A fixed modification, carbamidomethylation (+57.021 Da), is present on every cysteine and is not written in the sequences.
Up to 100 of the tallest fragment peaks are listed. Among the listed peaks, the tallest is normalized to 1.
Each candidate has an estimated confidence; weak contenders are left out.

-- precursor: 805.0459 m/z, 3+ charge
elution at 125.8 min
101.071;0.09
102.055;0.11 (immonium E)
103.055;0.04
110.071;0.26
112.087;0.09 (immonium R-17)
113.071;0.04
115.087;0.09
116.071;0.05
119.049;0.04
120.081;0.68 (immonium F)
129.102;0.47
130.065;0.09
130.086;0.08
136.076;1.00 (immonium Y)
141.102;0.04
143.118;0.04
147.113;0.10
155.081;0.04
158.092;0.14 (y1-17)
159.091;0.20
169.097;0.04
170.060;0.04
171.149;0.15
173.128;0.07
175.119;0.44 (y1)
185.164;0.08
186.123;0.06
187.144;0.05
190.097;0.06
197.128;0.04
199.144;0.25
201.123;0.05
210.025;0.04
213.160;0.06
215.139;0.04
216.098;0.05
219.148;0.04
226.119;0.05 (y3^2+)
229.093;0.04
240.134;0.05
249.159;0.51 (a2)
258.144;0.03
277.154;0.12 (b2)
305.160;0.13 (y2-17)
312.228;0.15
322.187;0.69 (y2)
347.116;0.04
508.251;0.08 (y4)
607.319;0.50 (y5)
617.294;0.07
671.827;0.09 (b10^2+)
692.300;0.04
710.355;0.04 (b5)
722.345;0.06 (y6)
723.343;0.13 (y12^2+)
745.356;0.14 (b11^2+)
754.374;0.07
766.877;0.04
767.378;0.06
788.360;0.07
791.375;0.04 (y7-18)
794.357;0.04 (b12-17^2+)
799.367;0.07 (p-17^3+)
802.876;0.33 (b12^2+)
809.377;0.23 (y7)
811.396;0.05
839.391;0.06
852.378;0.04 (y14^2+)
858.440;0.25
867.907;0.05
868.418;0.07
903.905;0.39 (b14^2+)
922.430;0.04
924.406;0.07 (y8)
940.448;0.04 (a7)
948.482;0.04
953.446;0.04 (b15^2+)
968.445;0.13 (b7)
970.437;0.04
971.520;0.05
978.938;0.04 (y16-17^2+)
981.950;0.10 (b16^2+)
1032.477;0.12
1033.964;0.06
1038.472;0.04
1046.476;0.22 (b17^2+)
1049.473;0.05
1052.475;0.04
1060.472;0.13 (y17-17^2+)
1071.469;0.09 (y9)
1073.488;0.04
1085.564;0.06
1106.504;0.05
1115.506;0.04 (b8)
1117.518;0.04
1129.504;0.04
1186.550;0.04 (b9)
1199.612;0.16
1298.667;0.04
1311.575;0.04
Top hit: YIYNREEFARFDSDVGEFR, firm, 99%
PTMs: none | Molecular formula: C109H153N29O34 | Monoisotopic mass: 2412.1135 Da | Backbone bonds with an ion: 14 of 18 | Source protein: HLA class II histocompatibility antigen, DP beta 1 chain (HLA-DPB1, P04440) | Residues: 57-75 | Organism: Homo sapiens

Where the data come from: The analysed material came from Homo sapiens. Sample details: material: peripheral blood mononuclear cells; treatment: inflammatory stimulation; extract: cytoplasmic protein fraction; method: Q Exactive, shotgun LC-MS/MS. Enzyme: trypsin. How were the ions fragmented? By HCD.